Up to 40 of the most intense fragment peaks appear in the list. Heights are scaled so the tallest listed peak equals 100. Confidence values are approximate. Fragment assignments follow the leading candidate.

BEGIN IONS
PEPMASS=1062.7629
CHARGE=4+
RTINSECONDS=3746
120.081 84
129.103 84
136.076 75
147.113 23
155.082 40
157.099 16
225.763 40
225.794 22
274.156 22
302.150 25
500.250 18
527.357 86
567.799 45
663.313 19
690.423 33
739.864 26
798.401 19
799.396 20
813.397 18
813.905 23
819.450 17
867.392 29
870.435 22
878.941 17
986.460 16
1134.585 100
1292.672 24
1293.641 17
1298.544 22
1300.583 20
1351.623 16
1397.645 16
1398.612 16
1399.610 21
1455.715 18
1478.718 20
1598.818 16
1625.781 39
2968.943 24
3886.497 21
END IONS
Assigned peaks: 120.081 (imm F) | 129.103 (y1-H2O) | 136.076 (imm Y) | 147.113 (y1) | 155.082 (internal-PG) | 302.150 (internal-GFP) | 527.357 (y5) | 567.799 (y10 2+) | 690.423 (y6) | 739.864 (b14 2+) | 813.397 (b15 2+) | 813.905 (b15 2+ isotope) | 870.435 (y16-NH3 2+) | 878.941 (y16 2+) | 1134.585 (y10) | 1292.672 (y12) | 1455.715 (y13) | 1478.718 (b14) | 1625.781 (b15)
Call: VKPGHEEELTTEAGFPTFATYGEPGFYGTPSMEYPGLIK
Probability correct: 90%
Mods: none
Molecular formula: C196H283N43O61S
Monoisotopic mass: 4247.0085 Da
Intensity explained: 65%
Precursor neutral mass: 4247.022 Da
Order taken from the database: V1-G14, P16-E23, P24-F26, G28-T29, P30-E33, P35-I38

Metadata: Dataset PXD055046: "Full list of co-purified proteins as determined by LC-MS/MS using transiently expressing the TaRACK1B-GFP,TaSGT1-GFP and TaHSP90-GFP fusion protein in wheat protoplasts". The sample analysed here came from Triticum aestivum. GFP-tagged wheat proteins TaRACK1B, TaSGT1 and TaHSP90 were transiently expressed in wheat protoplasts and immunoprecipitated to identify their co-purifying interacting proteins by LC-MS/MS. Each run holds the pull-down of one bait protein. Recorded for this sample: material: protoplasts; genotype: transient expression of TaSGT1-GFP; treatment: bait TaSGT1-GFP; time: 16 h after transfection; extract: immunoprecipitation eluate. Digestion of the proteins employed trypsin. Spectra were acquired by HCD fragmentation.